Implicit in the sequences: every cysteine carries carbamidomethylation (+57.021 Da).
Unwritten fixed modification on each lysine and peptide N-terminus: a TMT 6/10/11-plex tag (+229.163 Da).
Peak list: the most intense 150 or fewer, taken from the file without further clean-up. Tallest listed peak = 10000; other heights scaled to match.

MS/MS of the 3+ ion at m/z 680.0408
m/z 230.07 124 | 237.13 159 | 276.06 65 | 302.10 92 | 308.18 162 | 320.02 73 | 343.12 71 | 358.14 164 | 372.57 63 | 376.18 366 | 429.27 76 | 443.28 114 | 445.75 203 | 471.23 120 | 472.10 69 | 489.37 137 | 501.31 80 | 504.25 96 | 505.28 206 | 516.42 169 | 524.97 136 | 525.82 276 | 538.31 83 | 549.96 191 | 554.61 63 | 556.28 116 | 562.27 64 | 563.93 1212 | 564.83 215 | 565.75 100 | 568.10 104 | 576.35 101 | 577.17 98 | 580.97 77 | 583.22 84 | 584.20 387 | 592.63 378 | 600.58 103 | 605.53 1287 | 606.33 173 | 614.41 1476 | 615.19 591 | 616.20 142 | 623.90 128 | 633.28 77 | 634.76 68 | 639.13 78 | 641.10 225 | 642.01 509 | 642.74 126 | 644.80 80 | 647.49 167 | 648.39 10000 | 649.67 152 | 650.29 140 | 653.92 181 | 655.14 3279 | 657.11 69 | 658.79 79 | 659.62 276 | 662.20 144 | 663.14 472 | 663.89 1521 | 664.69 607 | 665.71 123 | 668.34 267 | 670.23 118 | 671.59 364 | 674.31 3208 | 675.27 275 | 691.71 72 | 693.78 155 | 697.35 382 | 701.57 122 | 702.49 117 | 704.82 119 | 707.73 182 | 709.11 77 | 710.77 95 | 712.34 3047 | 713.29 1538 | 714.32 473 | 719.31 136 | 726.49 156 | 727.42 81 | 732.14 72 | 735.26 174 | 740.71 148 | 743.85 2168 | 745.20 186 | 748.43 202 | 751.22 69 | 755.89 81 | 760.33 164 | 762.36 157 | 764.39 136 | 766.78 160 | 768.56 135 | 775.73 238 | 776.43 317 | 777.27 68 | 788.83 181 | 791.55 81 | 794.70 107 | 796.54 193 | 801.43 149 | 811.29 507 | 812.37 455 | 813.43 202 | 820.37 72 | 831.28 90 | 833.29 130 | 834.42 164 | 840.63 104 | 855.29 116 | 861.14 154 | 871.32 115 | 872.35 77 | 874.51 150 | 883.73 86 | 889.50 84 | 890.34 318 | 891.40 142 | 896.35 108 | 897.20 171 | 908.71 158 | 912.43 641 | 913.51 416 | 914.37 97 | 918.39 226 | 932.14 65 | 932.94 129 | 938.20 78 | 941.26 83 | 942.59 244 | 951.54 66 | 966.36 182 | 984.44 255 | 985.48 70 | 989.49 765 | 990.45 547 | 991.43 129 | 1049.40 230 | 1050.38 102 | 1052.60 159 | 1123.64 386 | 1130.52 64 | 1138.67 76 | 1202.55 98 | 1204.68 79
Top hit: AQFSVAGVHTVPGSPQAR (99%)
Modifications: only the fixed ones
Chemical formula: C87[13C]4H145N26[15N]O26
Error: +2.3 ppm
Intensity explained: 39%
Bond coverage: 6 of 17
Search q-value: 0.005
Protein: Tensin-1 (TNS1, Q9HBL0)
Position in protein: 1268-1285
Taxon: Homo sapiens
Order not shown by the fragments: A1-S4, V5-G7, P12-R18
Labelled peaks: b9^2 = 563.93; b10-H2O^2 = 605.53; b10^2 = 614.41; b11-H2O^2 or b11-NH3^2 = 655.14; b4 = 663.14; b11^2 = 663.89; p-H2O^3 = 674.31; y7 = 712.34; y7 M+1 = 713.29; y8 = 811.29; b7 = 890.34; b7 M+1 = 891.40; y9 = 912.43; y9 M+1 = 913.51; b8 = 989.49; b8 M+1 = 990.45; y10 = 1049.40; y10 M+1 = 1050.38

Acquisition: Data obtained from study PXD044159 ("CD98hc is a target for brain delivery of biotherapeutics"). Organism of origin: Homo sapiens. The proteins had been digested by trypsin. Instrument and fragmentation method: Orbitrap Fusion, CID. Fragment m/z values are accurate only to about 0.5.